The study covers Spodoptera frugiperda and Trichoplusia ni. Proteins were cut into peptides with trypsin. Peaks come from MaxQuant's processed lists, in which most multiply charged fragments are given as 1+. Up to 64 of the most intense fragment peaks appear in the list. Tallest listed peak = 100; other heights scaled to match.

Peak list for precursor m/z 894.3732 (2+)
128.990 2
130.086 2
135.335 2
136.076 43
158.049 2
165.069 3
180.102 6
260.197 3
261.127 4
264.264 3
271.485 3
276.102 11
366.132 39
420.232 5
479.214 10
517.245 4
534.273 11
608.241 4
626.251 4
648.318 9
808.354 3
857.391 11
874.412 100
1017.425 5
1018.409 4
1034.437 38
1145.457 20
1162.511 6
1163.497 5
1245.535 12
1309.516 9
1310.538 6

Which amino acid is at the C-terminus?
Lysine, i.e. K.

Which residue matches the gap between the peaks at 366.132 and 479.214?
Measured gap 113.082 versus residue mass 113.084: a match to leucine or isoleucine (L/I).

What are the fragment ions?
130.086 is y1-NH3, 136.076 is Imm-Y, 260.197 is y2, 261.127 is internal-LM[Oxidation], 276.102 is internal-M[Oxidation]Q, 366.132 is b3, 420.232 is y3, 479.214 is b4, 517.245 is y4-NH3, 534.273 is y4, 608.241 is b5-H2O, 626.251 is b5, 648.318 is y5, 857.391 is y7-NH3, 874.412 is y7, 1017.425 is y8-NH3, 1034.437 is y8, 1145.457 is y9-NH3, 1162.511 is y9, 1245.535 is y10-CH4SO, 1309.516 is y10

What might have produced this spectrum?
SDYLM[Oxidation]QC[Carbamidomethyl]PENNC[Carbamidomethyl]IK
Reliability: firm, 99%

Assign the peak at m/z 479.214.
The peak at m/z 479.214 comes from b4, that is, the first 4 residues (SDYL), charge 1+.

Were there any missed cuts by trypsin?
None.

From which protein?
Glutathione synthetase (LOC113494305, A0A7E5VJB7, Trichoplusia ni), residues 129 to 142.

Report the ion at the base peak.
Peak at m/z 874.412, assigned y7: the last 7 residues (PENNCIK), charge 1+.